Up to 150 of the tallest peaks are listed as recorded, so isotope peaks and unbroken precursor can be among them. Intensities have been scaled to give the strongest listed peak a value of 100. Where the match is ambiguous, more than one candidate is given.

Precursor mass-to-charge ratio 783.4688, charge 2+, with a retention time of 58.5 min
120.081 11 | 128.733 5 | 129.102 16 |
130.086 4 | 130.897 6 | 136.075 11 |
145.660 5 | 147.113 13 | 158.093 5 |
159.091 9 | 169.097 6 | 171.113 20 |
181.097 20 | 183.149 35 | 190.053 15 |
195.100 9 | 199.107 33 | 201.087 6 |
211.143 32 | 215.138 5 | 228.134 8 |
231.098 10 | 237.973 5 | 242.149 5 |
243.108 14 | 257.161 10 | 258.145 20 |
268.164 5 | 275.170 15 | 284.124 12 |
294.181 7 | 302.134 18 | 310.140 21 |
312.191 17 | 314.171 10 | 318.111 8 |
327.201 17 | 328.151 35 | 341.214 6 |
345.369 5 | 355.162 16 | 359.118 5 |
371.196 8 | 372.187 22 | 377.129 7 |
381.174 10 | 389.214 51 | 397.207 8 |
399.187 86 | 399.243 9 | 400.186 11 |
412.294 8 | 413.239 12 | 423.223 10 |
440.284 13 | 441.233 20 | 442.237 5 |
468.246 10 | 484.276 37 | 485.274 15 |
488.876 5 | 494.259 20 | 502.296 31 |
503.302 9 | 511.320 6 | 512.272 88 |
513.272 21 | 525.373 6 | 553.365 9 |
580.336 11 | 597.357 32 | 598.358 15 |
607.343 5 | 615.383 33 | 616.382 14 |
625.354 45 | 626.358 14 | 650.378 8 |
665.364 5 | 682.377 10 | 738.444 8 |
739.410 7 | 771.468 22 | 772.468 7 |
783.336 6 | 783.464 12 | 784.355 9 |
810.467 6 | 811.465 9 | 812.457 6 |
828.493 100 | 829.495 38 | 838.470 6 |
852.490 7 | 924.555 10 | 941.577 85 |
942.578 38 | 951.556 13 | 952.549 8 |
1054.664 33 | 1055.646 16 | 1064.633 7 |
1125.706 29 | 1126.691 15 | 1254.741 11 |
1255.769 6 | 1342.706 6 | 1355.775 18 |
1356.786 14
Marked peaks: y1 = 147.113, y2 = 275.170, y3 = 389.214, y4 = 502.296, y5 = 615.383, y7 = 771.468, y8 = 828.493, y9 = 941.577, y10 = 1054.664, y11 = 1125.706, y12 = 1254.741, y13 = 1355.775, b2 = 211.143, b3 = 312.191, b4 = 441.233, b5 = 512.272, b6 = 625.354, b7 = 738.444, b9 = 852.490, b10 = 951.556, b11 = 1064.633, y1-H2O = 129.102, y1-NH3 = 130.086, y2-H2O = 257.161, y2-NH3 = 258.145, y3-NH3 = 372.187, y8-NH3 = 811.465, y9-NH3 = 924.555, b3-H2O = 294.181, b4-H2O = 423.223, b5-H2O = 494.259, b6-H2O = 607.343, a2 = 183.149, a4 = 413.239, a5 = 484.276, a6 = 597.357, precursor++ = 783.464, internal-LG = 171.113, internal-PT-H2O = 181.097, internal-PT = 199.107, internal-EA = 201.087, internal-LN = 228.134, internal-TE = 231.098, internal-NQ = 243.108, internal-TEA-H2O = 284.124, internal-TEA = 302.134, internal-PTE-H2O = 310.140, internal-EAI = 314.171, internal-LGGV = 327.201, internal-PTE = 328.151, internal-PTEA = 399.187, internal-VLLN = 440.284, internal-PTEA iso1 = 400.186, b4 iso1 = 442.237, y4 iso1 = 503.302, b5 iso1 = 513.272, a6 iso1 = 598.358, y5 iso1 = 616.382, b6 iso1 = 626.358, y7 iso1 = 772.468, y8 iso1 = 829.495, y9 iso1 = 942.578, y13 iso1 = 1356.786
Ranking:
1. LPTEAILGGVLLNQK, confident, 98%
Modified residues: none
Theoretical neutral mass: 1564.9188 Da
Intensity explained: 80%
Neutral mass: 1564.923 Da

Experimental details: Cleaved with trypsin. Precursors were fragmented using HCD; instrument: Q Exactive.